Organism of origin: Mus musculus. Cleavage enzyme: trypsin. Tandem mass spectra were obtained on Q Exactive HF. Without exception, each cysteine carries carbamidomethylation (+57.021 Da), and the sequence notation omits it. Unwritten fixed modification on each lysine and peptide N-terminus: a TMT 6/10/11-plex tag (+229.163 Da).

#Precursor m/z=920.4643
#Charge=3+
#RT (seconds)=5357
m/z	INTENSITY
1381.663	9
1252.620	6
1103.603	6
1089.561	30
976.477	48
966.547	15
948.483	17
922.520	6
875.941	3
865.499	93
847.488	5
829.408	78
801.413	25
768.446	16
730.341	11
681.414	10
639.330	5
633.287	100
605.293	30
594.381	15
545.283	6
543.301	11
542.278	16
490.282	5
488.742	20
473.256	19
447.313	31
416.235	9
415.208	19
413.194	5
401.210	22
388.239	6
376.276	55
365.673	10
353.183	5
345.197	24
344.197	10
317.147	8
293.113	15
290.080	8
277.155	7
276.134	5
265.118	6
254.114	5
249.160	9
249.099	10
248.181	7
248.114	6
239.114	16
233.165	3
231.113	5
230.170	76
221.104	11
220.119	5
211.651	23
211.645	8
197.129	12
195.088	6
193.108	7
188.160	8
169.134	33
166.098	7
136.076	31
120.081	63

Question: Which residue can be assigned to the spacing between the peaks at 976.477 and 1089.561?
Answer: Spacing 113.084 -> leucine or isoleucine (L/I), residue mass 113.084.

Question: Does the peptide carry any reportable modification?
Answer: No modifications to list.

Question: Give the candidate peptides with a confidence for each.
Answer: DAGCPVFLYEFQHTPSSFAK (0.99)

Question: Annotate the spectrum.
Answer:
m/z 120.08: F immonium
m/z 136.08: Y immonium
m/z 169.13: PV-CO internal
m/z 197.13: PV internal
m/z 221.10: HT-H2O internal
m/z 230.17: intact tag
m/z 239.11: HT internal
m/z 249.16: LY-CO internal
m/z 265.12: YE-CO internal
m/z 276.13: FQ internal
m/z 277.16: LY internal
m/z 293.11: YE internal
m/z 344.20: PVF internal
m/z 345.20: b1
m/z 376.28: y1
m/z 388.24: a2
m/z 413.19: FQH internal
m/z 416.24: b2
m/z 447.31: y2
m/z 473.26: b3
m/z 543.30: y8-H2O++
m/z 594.38: y3
m/z 605.29: a4
m/z 633.29: b4
m/z 681.41: y4
m/z 730.34: b5
m/z 768.45: y5
m/z 801.41: a6
m/z 829.41: b6
m/z 847.49: y6-H2O
m/z 865.50: y6
m/z 948.48: a7
m/z 966.55: y7
m/z 976.48: b7
m/z 1089.56: b8
m/z 1103.60: y8
m/z 1252.62: b9
m/z 1381.66: b10

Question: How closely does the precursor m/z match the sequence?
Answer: The calculated value is m/z 920.4683, and the resulting error is -4.3 ppm.

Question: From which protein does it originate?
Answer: Carboxylesterase 3A (Ces3a, Q63880), residues 431 to 450; the same sequence is also encoded elsewhere (other genes: 1).

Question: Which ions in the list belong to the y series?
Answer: y1, y2, y3, y4, y5, y6, y7 and y8.